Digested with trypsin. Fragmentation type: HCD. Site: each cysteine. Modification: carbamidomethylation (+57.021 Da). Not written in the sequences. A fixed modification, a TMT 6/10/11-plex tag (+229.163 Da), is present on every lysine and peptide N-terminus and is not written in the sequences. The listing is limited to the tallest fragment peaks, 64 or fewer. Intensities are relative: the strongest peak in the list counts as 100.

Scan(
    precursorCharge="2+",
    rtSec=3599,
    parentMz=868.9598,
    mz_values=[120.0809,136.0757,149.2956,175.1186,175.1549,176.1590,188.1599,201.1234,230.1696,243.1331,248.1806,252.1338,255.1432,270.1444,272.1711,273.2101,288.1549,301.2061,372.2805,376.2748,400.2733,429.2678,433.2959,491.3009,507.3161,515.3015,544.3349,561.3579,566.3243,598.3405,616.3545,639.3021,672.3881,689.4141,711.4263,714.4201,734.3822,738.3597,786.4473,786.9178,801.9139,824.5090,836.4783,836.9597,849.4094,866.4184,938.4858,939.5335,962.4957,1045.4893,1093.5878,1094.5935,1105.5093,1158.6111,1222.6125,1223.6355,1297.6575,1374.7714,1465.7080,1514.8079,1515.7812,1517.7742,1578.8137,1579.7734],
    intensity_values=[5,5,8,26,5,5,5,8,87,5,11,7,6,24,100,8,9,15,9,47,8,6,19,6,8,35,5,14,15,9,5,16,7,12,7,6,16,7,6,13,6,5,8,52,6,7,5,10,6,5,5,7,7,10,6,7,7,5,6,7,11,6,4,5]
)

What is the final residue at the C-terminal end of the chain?
It is lysine (K).

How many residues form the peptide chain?
Number of residues: 11.

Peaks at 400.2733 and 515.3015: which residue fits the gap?
The gap equals 115.0282 and corresponds to aspartate (D), which has a residue mass of 115.0269.

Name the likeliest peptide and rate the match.
AVDM[+15.9949]LLDNEDK
Reliability: 0.99

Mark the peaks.
230.1696 is whole tag, 836.9597 is precursor-CH4SO++, 376.2748 is y1, 515.3015 is b3, 734.3822 is y4, 301.2061 is b1, 1158.6111 is y8-CH4SO, 939.5335 is b7-CH4SO, 598.3405 is b4-CH4SO, 372.2805 is a2, 273.2101 is a1, 400.2733 is b2, 711.4263 is b5-CH4SO, 849.4094 is y5, 1222.6125 is y8, 962.4957 is y6, 491.3009 is y2, 824.5090 is b6-CH4SO

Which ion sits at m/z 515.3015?
m/z 515.3015 = b3; the first 3 residues (AVD), charge 1+.

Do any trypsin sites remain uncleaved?
Count: 0.

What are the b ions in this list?
b1, b2 and b3.